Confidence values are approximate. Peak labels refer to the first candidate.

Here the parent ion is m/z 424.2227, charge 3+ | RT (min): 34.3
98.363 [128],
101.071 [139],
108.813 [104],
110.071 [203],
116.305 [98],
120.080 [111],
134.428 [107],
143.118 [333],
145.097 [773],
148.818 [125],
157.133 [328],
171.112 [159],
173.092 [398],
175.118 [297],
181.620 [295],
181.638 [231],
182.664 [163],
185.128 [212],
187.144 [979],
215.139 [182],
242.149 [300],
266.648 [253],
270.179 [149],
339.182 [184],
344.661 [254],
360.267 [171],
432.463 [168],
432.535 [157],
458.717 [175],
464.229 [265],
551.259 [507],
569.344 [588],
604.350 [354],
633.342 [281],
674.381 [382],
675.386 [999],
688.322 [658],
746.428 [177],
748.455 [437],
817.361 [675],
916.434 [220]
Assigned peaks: 175.118 y1; 464.229 y4; 551.259 y5; 688.322 y6; 344.661 y6²⁺; 817.361 y7; 916.434 y8; 458.717 y8²⁺; 185.128 b2; 242.149 b3; 157.133 a2; 270.179 GLV internal; 110.071 immonium H
Shortlist: {"LAGLVEHSGTMR": "99%"}
Mods: none | Molecular formula: C53H91N17O17S | Theoretical neutral mass: 1269.6500 Da | Error: -2.9 ppm | Residues the ladder does not order: L1-A2, G9-M11

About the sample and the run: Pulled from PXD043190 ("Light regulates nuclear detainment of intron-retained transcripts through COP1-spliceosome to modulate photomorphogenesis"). The origin of the sample is Arabidopsis thaliana. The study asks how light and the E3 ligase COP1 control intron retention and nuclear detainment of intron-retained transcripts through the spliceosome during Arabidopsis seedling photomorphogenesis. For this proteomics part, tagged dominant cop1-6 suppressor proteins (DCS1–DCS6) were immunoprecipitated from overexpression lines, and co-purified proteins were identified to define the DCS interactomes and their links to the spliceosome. Sample details: genotype: DCS2 overexpression (YFP tag); treatment: immunoprecipitation bait DCS2 (YFP tag). Digestion of the proteins employed trypsin. Fragmentation: HCD; instrument: Orbitrap Fusion.